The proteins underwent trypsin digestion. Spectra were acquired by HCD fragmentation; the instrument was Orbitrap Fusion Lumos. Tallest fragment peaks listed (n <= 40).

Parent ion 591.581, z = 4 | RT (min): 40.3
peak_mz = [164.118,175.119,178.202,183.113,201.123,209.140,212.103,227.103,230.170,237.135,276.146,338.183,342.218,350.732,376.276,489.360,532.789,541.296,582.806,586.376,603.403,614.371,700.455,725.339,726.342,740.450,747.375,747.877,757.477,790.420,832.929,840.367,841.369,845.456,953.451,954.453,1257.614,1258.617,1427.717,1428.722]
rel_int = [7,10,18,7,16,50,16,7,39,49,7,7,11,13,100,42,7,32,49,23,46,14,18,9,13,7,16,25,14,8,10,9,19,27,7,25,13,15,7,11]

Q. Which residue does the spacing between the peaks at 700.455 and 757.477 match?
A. Measured gap 57.022 versus residue mass 57.021: a match to glycine (G).

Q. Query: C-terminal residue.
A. Lysine, symbol K.

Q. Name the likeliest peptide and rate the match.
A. HVTEQEK[TMT6plex]PEEGLGPNIK[TMT6plex] (99%)

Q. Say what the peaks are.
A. {"y1": 376.276, "y2": 489.360, "y3": 603.403, "y4": 700.455, "y4²⁺": 350.732, "y5": 757.477, "b2": 237.135, "b3": 338.183, "b7²⁺": 541.296, "b11²⁺": 747.375, "y3-NH3": 586.376, "y4-NH3²⁺": 342.218, "y5-NH3": 740.450, "a2": 209.140, "internal-VT-H2O": 183.113, "internal-VT": 201.123, "internal-PN": 212.103, "internal-PE": 227.103, "cleaved tag": 230.170, "b11²⁺ 13C": 747.877}

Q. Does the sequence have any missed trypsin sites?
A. The peptide contains none.